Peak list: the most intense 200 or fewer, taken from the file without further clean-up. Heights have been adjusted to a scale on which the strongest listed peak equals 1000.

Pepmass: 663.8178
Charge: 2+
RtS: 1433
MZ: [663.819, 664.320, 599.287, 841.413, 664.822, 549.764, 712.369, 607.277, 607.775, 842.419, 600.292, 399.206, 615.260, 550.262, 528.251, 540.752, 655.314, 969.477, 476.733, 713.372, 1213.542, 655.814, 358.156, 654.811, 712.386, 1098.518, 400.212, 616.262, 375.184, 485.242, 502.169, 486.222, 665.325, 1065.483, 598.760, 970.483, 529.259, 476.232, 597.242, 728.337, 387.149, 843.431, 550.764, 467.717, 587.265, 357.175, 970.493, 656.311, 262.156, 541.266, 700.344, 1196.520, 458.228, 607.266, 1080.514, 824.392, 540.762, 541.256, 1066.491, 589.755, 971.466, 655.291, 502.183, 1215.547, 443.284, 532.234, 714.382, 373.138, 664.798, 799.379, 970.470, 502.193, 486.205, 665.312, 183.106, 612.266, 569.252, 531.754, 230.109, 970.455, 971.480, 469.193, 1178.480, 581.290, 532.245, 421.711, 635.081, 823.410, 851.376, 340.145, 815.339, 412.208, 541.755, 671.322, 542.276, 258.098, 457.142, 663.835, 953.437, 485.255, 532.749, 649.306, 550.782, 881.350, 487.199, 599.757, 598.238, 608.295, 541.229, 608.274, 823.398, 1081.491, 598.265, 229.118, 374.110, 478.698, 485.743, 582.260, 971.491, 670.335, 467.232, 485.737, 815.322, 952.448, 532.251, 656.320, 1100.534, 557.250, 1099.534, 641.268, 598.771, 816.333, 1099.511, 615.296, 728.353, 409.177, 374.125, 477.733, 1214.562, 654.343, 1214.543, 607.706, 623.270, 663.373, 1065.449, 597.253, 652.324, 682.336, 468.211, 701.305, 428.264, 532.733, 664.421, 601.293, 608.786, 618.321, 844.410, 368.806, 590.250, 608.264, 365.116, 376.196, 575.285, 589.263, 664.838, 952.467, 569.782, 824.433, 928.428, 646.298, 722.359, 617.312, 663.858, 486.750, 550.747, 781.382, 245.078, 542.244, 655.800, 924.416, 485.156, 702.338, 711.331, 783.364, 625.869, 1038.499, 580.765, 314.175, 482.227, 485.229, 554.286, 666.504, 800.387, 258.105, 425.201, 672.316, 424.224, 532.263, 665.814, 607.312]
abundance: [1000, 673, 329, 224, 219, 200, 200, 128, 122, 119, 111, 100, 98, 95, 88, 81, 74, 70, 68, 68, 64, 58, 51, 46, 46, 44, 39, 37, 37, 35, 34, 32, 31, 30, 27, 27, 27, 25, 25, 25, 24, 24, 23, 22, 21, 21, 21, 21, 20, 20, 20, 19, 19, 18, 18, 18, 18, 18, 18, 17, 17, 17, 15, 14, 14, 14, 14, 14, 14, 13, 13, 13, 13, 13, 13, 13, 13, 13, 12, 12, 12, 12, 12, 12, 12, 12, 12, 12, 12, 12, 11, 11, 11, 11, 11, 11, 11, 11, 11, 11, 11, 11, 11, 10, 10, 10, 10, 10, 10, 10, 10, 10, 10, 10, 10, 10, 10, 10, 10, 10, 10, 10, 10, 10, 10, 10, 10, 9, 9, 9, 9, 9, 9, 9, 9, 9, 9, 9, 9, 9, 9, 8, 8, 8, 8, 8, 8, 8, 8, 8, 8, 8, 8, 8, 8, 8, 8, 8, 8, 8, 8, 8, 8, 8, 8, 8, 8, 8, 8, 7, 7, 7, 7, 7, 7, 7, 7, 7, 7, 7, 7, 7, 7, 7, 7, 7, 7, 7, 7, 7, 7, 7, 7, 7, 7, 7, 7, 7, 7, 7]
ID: IDEQELAEHSR
Probability correct: 99%
Mods: none
Explained intensity: 79%
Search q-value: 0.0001
Neutral mass: 1325.621 Da
Peak assignments: 229.118 -> b(2); 245.078 -> internal-DE; 262.156 -> y(2); 340.145 -> b(3)-H2O; 358.156 -> b(3); 387.149 -> internal-EQE; 399.206 -> y(3); 400.212 -> y(3) M+1; 412.208 -> y(7)-H2O 2+; 468.211 -> b(4)-H2O; 469.193 -> b(4)-NH3; 476.232 -> y(8)-H2O 2+; 476.733 -> y(8)-NH3 2+; 485.242 -> y(8) 2+; 485.743 -> y(8) 2+ M+1; 486.222 -> b(4); 528.251 -> y(4); 529.259 -> y(4) M+1; 540.752 -> y(9)-H2O 2+; 541.256 -> y(9)-H2O 2+ M+1; 541.755 -> y(9)-H2O 2+ M+2; 549.764 -> y(9) 2+; 550.262 -> y(9) 2+ M+1; 550.764 -> y(9) 2+ M+2; 581.290 -> y(5)-H2O; 582.260 -> y(5)-NH3; 587.265 -> a(5); 597.242 -> b(5)-H2O; 598.238 -> b(5)-NH3; 598.265 -> y(10)-H2O 2+; 598.760 -> y(10)-NH3 2+; 598.771 -> y(10)-H2O 2+ M+1; 599.287 -> y(5); 600.292 -> y(5) M+1; 601.293 -> y(5) M+2; 607.277 -> y(10) 2+; 607.775 -> y(10) 2+ M+1; 608.274 -> y(10) 2+ M+2; 615.260 -> b(5); 616.262 -> b(5) M+1; 654.811 -> parent-H2O 2+; 655.314 -> parent-NH3 2+; 655.814 -> parent-NH3 2+ M+1; 656.311 -> parent-NH3 2+ M+2; 656.320 -> parent-NH3 2+ M+2; 663.819 -> parent 2+; 664.320 -> parent 2+ M+1; 664.822 -> parent 2+ M+2; 665.325 -> parent 2+ M+3; 711.331 -> b(6)-NH3; 712.369 -> y(6); 713.372 -> y(6) M+1; 714.382 -> y(6) M+2; 728.353 -> b(6); 781.382 -> b(7)-H2O; 799.379 -> b(7); 800.387 -> b(7) M+1; 823.410 -> y(7)-H2O; 824.392 -> y(7)-NH3; 841.413 -> y(7); 842.419 -> y(7) M+1; 928.428 -> b(8); 952.448 -> y(8)-NH3; 969.477 -> y(8); 970.483 -> y(8) M+1; 971.480 -> y(8) M+2; 1065.483 -> b(9); 1066.491 -> b(9) M+1; 1080.514 -> y(9)-H2O; 1081.491 -> y(9)-NH3; 1098.518 -> y(9); 1196.520 -> y(10)-NH3; 1213.542 -> y(10); 1214.543 -> y(10) M+1

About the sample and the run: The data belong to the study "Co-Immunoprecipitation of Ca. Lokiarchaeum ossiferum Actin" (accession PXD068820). Sampled organism(s): Candidatus Lokiarchaeum ossiferum. Proteins were proteolysed with trypsin. Spectrometer: timsTOF HT.